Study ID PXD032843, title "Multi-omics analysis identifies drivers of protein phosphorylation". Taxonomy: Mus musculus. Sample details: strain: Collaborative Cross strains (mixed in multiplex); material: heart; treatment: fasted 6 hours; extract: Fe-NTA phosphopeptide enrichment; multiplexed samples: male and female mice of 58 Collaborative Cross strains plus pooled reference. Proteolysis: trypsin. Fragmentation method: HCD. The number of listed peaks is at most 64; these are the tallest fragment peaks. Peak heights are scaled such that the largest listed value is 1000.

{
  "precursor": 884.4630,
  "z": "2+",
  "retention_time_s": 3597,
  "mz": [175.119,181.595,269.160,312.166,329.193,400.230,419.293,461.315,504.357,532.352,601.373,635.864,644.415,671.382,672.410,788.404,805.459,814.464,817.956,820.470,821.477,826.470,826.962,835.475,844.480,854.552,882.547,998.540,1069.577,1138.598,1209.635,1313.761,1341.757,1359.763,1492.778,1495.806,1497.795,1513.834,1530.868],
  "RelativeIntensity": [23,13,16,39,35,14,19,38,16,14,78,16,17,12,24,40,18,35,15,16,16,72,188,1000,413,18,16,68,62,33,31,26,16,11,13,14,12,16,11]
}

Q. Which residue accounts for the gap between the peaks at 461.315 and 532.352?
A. Delta = 71.037; match: alanine (A) (residue mass 71.037).

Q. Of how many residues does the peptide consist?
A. It contains 14 residues.

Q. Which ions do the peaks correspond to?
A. 175.119 is y1, 329.193 is y3, 400.230 is y4, 788.404 is y8, 998.540 is y10, 1069.577 is y11, 461.315 is b1, 532.352 is b2, 312.166 is y3-NH3, 1138.598 is y12-H3PO4, 1209.635 is y13-H3PO4, 601.373 is b3-H3PO4, 672.410 is b4-H3PO4, 882.547 is b6-H3PO4, 635.864 is b10-H3PO4++, 1341.757 is b11-H3PO4, 671.382 is b11-H3PO4++, 504.357 is a2, 835.475 is precursor-H3PO4++

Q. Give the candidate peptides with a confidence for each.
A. [TMTpro]-RAS[Phospho]APLPGFSAPGR - confident

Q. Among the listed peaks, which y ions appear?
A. y1, y3, y4, y8, y10 and y11.

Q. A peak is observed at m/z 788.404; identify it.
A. m/z 788.404 is labelled y8, which refers to the last 8 residues (PGFSAPGR), charge 1+.